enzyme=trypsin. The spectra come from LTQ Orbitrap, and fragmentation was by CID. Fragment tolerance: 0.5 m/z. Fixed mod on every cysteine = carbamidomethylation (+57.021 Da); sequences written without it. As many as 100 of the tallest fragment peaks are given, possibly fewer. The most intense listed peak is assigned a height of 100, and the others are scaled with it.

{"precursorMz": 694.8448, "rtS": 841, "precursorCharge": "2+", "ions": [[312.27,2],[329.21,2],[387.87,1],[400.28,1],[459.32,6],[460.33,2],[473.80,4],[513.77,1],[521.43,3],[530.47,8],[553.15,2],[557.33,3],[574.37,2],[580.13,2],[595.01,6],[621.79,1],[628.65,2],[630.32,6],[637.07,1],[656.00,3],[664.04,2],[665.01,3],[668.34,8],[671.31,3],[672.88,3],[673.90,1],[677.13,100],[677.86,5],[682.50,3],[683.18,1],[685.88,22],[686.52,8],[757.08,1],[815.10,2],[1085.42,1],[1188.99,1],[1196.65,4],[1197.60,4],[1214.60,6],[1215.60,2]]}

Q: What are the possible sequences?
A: EAEQLEDDRKR
Est. probability: 99%

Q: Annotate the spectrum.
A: 459.32 [y3+], 460.33 [y3+ M+1], 521.43 [y8-H2O++], 530.47 [y8++], 553.15 [b5-H2O+], 557.33 [y4-NH3+], 574.37 [y4+], 595.01 [y9++], 630.32 [y10++], 671.31 [y5-H2O+], 682.50 [b6-H2O+], 685.88 [precursor-H2O++], 1196.65 [b10-H2O+], 1214.60 [b10+], 1215.60 [b10+ M+1]